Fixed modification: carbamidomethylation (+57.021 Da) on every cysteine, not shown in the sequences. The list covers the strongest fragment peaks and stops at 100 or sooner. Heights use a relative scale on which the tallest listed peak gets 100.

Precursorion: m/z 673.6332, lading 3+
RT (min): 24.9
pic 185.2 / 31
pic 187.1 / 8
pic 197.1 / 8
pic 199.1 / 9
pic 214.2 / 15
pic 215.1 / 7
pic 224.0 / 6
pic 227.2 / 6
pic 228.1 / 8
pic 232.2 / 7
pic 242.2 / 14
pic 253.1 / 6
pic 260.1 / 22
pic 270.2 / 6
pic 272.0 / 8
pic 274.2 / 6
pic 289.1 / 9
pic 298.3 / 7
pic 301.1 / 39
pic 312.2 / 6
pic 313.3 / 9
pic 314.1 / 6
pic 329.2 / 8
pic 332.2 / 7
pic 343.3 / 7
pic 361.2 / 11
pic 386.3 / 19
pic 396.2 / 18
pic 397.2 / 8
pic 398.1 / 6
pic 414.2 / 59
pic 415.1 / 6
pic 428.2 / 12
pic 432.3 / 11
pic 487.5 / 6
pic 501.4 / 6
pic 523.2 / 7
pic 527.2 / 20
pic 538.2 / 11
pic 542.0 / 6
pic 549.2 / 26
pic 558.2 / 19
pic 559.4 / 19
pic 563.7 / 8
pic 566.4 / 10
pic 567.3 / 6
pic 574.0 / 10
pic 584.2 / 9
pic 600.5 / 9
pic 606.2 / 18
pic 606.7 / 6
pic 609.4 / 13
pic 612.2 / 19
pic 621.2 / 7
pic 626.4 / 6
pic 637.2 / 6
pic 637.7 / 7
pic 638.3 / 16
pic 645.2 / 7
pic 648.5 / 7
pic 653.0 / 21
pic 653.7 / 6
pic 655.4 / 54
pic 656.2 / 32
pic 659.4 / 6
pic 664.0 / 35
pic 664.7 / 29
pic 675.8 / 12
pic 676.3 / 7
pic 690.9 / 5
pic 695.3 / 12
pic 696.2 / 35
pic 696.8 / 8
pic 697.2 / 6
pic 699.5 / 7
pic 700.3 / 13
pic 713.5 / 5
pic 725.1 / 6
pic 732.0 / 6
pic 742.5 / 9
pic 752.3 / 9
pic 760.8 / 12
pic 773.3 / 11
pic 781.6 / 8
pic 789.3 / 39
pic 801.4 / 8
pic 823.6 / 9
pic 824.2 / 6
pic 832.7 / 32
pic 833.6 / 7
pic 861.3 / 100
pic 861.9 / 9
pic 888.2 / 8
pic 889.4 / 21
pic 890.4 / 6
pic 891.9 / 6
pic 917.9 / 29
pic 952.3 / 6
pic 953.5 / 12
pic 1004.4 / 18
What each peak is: 232.2 is y2 +GR, 361.2 is y3 +E, 695.3 is y6 +SCS, 889.4 is y8 +GH, 1004.4 is y9 +D, 538.2 is y10(2+) +A, 574.0 is y11(2+) +A, 609.4 is y12(2+) +A, 653.0 is y13(2+) +S, 696.2 is y14(2+) +S, 760.8 is y15(2+) +E, 789.3 is y16(2+) +G, 861.3 is y18(2+) +GS, 917.9 is y19(2+) +L, 953.5 is y20(2+) +A, 185.2 is b2 +LA, 298.3 is b3 +L, 214.2 is y2-H2O, 270.2 is a3, 832.7 is y17(2+) or y7, 890.4 is y8 M+1
Proposed peptide: LALGSGESSAAADGHSCSEGR (prob. 0.99)
Molecular formula: C78H127N27O34S
Mass error: +0.9 ppm
Share of listed intensity explained: 33%
Cleavages seen: 15 of 20
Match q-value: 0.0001
Neutral mass: 2017.878 Da

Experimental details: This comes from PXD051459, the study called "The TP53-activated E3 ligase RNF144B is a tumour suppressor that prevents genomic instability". Sample source (organism): Mus musculus. Sample details: material: oncogene-expressing (E1A, HRas G12V) mouse embryonic fibroblasts; genotype: control shRNA (Renilla); medium: DMEM with 10% FBS. The protease here was trypsin. Instrument: Orbitrap Eclipse, HCD. Expect fragment mass errors of up to 0.5 m/z.